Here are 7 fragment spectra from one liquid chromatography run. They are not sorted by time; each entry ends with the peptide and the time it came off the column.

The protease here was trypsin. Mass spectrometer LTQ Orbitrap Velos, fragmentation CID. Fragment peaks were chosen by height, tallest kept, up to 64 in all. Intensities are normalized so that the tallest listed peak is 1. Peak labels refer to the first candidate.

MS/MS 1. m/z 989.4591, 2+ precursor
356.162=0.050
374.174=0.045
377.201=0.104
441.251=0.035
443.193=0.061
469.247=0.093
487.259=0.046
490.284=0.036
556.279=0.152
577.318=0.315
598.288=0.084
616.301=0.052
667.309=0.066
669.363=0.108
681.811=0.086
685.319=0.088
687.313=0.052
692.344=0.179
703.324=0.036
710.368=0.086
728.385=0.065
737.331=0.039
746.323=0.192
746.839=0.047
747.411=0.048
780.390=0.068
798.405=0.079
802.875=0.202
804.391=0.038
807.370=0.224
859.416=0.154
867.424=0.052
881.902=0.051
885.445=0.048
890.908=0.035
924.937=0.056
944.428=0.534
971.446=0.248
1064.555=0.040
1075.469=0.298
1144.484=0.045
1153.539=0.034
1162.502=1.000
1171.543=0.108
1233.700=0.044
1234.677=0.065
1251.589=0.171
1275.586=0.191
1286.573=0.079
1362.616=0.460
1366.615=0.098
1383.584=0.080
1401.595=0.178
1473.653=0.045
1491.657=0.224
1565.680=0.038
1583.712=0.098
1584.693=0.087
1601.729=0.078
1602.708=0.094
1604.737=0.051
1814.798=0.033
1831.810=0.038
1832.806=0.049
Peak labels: y3 (377.201), y4 (490.284), y5 (577.318), y6 (692.344), y7 (807.370), y8 (944.428), y9 (1075.469), y10 (1162.502), y11 (1275.586), y12 (1362.616), y12^2 (681.811), y13 (1491.657), y14 (1604.737), y14^2 (802.875), y15^2 (859.416), y16^2 (924.937), b3 (374.174), b4 (487.259), b5 (616.301), b10 (1171.543), b11 (1286.573), b12 (1401.595), b16 (1831.810), y10-18 (1144.484), y13-18 (1473.653), y13-18^2 (737.331), b3-18 (356.162), b4-18 (469.247), b5-18 (598.288), b6-18 (685.319), b7-18 (798.405), b10-18 (1153.539), b12-18 (1383.584), b14-18 (1583.712), b16 13C (1832.806)
Ranked matches:
1) EMLLESISMHDDSITEK (confidence 0.99)
RT: 73.9 min

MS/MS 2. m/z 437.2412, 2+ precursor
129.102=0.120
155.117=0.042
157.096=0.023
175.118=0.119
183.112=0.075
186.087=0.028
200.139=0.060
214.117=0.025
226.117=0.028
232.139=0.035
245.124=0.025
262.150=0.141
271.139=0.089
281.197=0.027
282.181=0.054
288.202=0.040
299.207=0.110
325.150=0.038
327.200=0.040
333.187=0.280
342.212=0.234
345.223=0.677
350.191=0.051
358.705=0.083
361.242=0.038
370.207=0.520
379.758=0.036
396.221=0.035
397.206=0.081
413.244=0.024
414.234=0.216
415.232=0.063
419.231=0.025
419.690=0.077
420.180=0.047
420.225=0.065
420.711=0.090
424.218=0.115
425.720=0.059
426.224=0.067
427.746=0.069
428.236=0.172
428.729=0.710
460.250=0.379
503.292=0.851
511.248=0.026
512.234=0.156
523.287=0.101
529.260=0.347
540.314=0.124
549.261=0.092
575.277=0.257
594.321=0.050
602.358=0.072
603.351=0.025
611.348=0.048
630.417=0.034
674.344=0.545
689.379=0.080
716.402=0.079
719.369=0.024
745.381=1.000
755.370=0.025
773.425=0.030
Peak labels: y1 (175.118), y2 (232.139), y3 (345.223), y4 (460.250), y5 (575.277), y6 (674.344), y7 (745.381), b2 (200.139), b3 (299.207), b4 (414.234), b5 (529.260), b2-17 (183.112), b3-18 (281.197), b3-17 (282.181), b4-18 (396.221), b4-17 (397.206), b5-18 (511.248), b5-17 (512.234), parent-18^2 (428.236), parent-17^2 (428.729)
Ranked matches:
1) KAVDDLGR (confidence 0.99)
RT: 30.1 min

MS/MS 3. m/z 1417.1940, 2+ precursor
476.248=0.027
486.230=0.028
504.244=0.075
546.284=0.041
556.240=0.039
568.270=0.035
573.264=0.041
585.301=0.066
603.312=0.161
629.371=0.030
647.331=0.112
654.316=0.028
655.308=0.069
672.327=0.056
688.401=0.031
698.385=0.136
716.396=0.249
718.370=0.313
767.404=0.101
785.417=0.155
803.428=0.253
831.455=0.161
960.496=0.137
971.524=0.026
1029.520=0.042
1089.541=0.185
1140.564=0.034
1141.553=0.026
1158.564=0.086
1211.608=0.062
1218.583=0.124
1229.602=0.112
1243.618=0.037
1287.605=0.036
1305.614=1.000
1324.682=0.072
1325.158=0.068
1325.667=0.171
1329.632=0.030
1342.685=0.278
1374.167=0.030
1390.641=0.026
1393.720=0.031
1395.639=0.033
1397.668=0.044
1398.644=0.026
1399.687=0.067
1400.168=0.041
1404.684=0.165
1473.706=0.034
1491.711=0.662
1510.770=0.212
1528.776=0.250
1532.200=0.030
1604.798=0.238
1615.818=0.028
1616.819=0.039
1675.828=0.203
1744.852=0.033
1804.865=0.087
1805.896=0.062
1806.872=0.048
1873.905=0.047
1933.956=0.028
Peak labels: y4 (546.284), y5 (647.331), y6 (718.370), y7 (831.455), y8 (960.496), y9 (1089.541), y10 (1218.583), y11 (1305.614), y12 (1404.684), y13 (1491.711), y14 (1604.798), y15 (1675.828), y16 (1804.865), y23^2 (1243.618), y24^2 (1325.158), b5 (504.244), b6 (603.312), b7 (716.396), b8 (803.428), b10 (1029.520), b11 (1158.564), b12 (1229.602), b13 (1342.685), b15 (1528.776), b16 (1615.818), b17 (1744.852), b18 (1873.905), y11-18 (1287.605), y13-18 (1473.706), b5-18 (486.230), b6-18 (585.301), b7-18 (698.385), b8-18 (785.417), b11-18 (1140.564), b13-18 (1324.682), b15-18 (1510.770), a5 (476.248), a7 (688.401), y24^2 13C (1325.667), b16 13C (1616.819)
Ranked matches:
1) SPYGVVLSPEEALSVSEEEIATEIER (confidence 0.99)
RT: 110.8 min

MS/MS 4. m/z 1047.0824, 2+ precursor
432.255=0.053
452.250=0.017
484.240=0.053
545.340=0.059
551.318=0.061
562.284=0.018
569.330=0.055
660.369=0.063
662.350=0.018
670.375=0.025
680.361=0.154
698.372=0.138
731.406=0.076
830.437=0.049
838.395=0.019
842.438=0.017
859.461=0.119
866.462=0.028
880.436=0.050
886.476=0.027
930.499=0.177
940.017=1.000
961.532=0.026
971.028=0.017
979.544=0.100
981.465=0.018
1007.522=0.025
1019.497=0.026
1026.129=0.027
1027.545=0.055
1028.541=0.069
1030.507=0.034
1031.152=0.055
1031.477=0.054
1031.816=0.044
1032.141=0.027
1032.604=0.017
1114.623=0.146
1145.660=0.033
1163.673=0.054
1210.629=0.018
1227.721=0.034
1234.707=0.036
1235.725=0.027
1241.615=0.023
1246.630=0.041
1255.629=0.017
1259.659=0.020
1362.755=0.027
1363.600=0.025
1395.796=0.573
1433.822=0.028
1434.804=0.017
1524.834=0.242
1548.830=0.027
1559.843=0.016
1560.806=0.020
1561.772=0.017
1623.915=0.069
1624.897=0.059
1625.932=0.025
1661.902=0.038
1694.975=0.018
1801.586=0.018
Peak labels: y4 (432.255), y5 (545.340), y6 (660.369), y7 (731.406), y8 (859.461), y9 (930.499), y11 (1114.623), y12 (1227.721), y14 (1395.796), y15 (1524.834), y16 (1623.915), y19^2 (940.017), b6 (569.330), b7 (698.372), b9 (866.462), b10 (979.544), b12 (1163.673), b13 (1234.707), b14 (1362.755), b15 (1433.822), b16 (1548.830), b17 (1661.902), y8-17 (842.438), b5-18 (452.250), b6-18 (551.318), b7-18 (680.361), b10-18 (961.532), b12-18 (1145.660), a7 (670.375), internal PSAVE (484.240)
Ranked matches:
1) TLPSAVEPALALAQADLSLGR (confidence 0.99)
RT: 99.1 min

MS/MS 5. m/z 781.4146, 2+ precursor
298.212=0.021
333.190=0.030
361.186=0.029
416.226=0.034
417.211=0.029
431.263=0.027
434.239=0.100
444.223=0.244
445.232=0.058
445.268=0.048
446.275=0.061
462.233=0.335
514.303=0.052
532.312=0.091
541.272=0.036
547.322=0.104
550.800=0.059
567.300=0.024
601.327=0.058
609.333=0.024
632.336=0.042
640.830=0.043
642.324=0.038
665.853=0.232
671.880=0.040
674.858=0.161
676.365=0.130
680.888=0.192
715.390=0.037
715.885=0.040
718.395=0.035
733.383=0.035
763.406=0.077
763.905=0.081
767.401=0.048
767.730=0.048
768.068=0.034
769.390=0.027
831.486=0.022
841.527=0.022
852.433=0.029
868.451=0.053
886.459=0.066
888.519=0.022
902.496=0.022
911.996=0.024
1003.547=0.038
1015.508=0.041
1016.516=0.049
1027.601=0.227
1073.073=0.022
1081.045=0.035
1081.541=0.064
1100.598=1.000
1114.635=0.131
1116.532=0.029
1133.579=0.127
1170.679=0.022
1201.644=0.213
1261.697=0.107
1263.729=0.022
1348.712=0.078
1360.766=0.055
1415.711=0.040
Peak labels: y3 (446.275), y4 (547.322), y5 (676.365), y7 (888.519), y8 (1003.547), y9 (1100.598), y9^2 (550.800), y10 (1201.644), y10^2 (601.327), y11 (1348.712), y11^2 (674.858), b4 (361.186), b5 (462.233), b9 (886.459), b10 (1015.508), b13 (1415.711), y11-18^2 (665.853), y12-18^2 (715.390), y12-17^2 (715.885), b5-18 (444.223), b6-18 (541.272), b8-18 (769.390), b9-18 (868.451), a4 (333.190), a5 (434.239), b10 13C (1016.516)
Ranked matches:
1) GGVFTPDLVETWIK (confidence 0.99)
RT: 94.4 min

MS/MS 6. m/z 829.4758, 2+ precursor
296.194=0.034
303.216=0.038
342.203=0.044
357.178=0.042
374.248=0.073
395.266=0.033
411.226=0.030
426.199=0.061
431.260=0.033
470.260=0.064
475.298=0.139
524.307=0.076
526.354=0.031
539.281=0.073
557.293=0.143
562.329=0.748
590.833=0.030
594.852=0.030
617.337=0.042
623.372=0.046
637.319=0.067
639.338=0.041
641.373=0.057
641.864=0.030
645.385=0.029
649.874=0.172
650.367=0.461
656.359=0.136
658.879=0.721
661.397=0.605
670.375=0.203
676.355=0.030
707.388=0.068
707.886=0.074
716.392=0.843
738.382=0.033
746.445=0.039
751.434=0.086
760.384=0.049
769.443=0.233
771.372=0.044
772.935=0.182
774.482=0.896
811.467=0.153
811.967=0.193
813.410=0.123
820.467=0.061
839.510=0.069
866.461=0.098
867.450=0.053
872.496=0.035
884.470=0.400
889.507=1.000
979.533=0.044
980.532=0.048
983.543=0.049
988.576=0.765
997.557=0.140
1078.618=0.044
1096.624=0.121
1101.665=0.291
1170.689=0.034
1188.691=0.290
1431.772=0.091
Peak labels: y2 (303.216), y3 (374.248), y4 (475.298), y5 (562.329), y6 (661.397), y7 (774.482), y8 (889.507), y9 (988.576), y10 (1101.665), y11 (1188.691), y11^2 (594.852), y12^2 (658.879), y13 (1431.772), y13^2 (716.392), y14^2 (772.935), b3 (342.203), b4 (470.260), b5 (557.293), b6 (670.375), b7 (769.443), b8 (884.470), b9 (997.557), b10 (1096.624), y11-18 (1170.689), y12-18^2 (649.874), y12-17^2 (650.367), y13-18^2 (707.388), b5-18 (539.281), b7-18 (751.434), b8-18 (866.461), b8-17 (867.450), b9-17 (980.532), b10-18 (1078.618), parent-18^2 (820.467), internal LDQ (357.178), y13-18^2 13C (707.886)
Ranked matches:
1) ILDQSLVDIVSTAKR (confidence 0.99)
RT: 73.1 min

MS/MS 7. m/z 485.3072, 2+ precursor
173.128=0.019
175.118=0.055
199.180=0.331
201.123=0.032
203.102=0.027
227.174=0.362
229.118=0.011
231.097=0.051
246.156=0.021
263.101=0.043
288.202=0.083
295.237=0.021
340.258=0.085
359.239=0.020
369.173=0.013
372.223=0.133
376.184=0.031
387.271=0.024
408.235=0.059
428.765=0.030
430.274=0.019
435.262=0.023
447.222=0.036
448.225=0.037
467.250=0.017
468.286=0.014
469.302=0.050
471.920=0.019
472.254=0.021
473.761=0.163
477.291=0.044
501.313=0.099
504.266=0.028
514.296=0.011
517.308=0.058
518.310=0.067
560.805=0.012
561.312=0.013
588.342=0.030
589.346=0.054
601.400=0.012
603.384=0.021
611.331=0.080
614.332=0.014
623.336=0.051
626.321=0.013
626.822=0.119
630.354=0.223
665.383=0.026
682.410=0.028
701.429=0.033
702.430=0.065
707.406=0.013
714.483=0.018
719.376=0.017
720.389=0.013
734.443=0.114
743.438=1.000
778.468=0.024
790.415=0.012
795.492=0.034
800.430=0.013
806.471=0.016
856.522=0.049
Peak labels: y1 (175.118), y2 (288.202), y3 (387.271), y4 (501.313), y5 (630.354), y6 (743.438), y6^2 (372.223), y7 (856.522), y7^2 (428.765), b2 (227.174), b3 (340.258), b4 (469.302), b6 (682.410), b7 (795.492), b6-17 (665.383), b7-17 (778.468), a2 (199.180)
Ranked matches:
1) ILLENVLR (confidence 0.99)
RT: 71.1 min